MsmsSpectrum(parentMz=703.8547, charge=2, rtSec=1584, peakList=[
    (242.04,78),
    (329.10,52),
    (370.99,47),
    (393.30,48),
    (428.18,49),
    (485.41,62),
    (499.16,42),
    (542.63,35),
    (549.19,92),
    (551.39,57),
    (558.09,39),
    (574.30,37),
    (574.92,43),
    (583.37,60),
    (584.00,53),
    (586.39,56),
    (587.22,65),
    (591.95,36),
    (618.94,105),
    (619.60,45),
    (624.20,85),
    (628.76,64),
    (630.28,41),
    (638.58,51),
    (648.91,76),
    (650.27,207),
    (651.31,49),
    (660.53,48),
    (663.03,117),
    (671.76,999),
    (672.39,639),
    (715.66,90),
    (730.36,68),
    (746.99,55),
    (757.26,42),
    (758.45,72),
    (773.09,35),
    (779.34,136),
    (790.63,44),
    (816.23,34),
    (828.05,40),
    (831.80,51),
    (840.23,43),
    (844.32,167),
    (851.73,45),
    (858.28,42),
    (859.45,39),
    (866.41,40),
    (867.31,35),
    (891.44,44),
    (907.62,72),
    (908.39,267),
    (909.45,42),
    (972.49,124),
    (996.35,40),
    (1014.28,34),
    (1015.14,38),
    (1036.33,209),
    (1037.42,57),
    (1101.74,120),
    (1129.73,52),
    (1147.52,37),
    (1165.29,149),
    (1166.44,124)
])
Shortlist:
- (cam)-LAEKEETGVAM(ox)R	85%
Chemical formula: C57H99N17O22S
Calculated monoisotopic mass: 1405.6871 Da
Mass error: +5.5 ppm
Bonds covered: 7 of 11
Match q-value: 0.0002
Organism: Mus musculus
Precursor neutral mass: 1405.695 Da
Stretches of unproven order: G8-R12
Fragment matches:
ion	m/z
b2	242.04
b4	499.16
y5	549.19
y11^2	618.94
y6	650.27
y6 13C	651.31
b6	757.26
y7	779.34
b7	858.28
y8	908.39
y8 13C	909.45
b9-H2O	996.35
y9	1036.33
y9 13C	1037.42
y10-H2O	1147.52
y10	1165.29
y10 13C	1166.44

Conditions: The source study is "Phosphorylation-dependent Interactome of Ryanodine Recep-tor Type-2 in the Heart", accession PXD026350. The origin of the sample is Mus musculus. The study maps proteins that bind the cardiac ryanodine receptor RyR2 in mouse ventricles and asks how phosphorylation at serine 2814 changes these interactions. Wild-type ventricular lysates were pulled down with anti-RyR2 antibody, IgG isotype control or beads only. Parallel anti-RyR2 pull-downs were done from wild-type, S2814A (non-phosphorylatable) and S2814D (phosphomimetic) knock-in mice. Sample conditions: material: heart ventricle lysate. The peptides result from digestion with trypsin. Fragmentation: CID; instrument: LTQ Orbitrap Discovery. Low-resolution MS/MS; allow 0.5 m/z on fragment masses.